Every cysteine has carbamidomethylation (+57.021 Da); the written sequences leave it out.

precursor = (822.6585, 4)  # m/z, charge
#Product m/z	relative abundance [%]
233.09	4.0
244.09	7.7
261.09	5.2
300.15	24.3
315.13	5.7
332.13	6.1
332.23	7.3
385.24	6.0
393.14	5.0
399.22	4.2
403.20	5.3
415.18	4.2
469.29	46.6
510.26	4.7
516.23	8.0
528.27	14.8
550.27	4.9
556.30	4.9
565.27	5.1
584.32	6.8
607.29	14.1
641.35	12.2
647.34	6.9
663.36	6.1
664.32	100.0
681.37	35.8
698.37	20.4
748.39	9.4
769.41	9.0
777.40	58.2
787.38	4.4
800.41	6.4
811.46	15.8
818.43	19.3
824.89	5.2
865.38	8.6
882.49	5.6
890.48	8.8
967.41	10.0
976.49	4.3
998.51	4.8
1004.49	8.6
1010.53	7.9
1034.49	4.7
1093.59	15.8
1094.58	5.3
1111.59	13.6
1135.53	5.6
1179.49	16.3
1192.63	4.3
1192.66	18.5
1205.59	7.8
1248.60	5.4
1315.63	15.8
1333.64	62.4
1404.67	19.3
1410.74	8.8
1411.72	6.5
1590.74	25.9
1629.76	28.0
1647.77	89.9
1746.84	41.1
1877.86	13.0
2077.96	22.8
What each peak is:
y3 +GKK: 332.23
y4 +H: 469.29
y5 +N(deam): 584.32
y6 +P: 681.37
y7 +H: 818.43
y9 +TD: 1034.49
y10 +T: 1135.53
y12 +PT: 1333.64
y13 +A: 1404.67
y15 +GE: 1590.74
y16 +G: 1647.77
y17 +V: 1746.84
y18 +M: 1877.86
y20 +AE: 2077.96
b3 +LAD: 300.15
b5 +ID: 528.27
b6 +L: 641.35
b7 +G: 698.37
b8 +L: 811.46
b9 +A: 882.49
b10 +Q: 1010.53
b11 +T: 1111.59
b14 +VAE: 1410.74
y12-H2O: 1315.63
y16-H2O: 1629.76
b5-H2O: 510.26
b11-H2O: 1093.59
b11-NH3: 1094.58
b12-H2O: 1192.66
internal-EM-CO: 233.09
internal-GGE: 244.09
internal-EM: 261.09
internal-GGEA: 315.13
internal-AEM: 332.13
internal-IDLG: 399.22
internal-ADID: 415.18
internal-PTTTD: 516.23
Possible sequences:
1. LADIDLGLAQTVAEMVGGEAPTTTDHPN(deam)HGKK	almost certain
Modified residues: deamidation on N28 | Molecular formula: C140H227N39O50S | Monoisotopic mass: 3286.6140 Da | Precursor mass error: -2.8 ppm | Intensity explained: 66% | Source protein: Catalase (SMACR_04557, A0A8S8ZIV8) | Residues: 535-566 | Residues the ladder does not order: L1-D3, I4-D5, A13-E14, G18-E19, P21-T22, T24-D25, G30-K32

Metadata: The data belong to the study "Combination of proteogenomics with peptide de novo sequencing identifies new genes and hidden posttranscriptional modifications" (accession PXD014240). This one is from Sordaria macrospora. Recorded for this sample: strain: R19027 (wild type); genotype: wild type; genome: PRJNA391581; material: mycelium; time: 7 days; medium: BMM liquid medium; method: trypsin digestion, pH 8. For digestion, trypsin was used.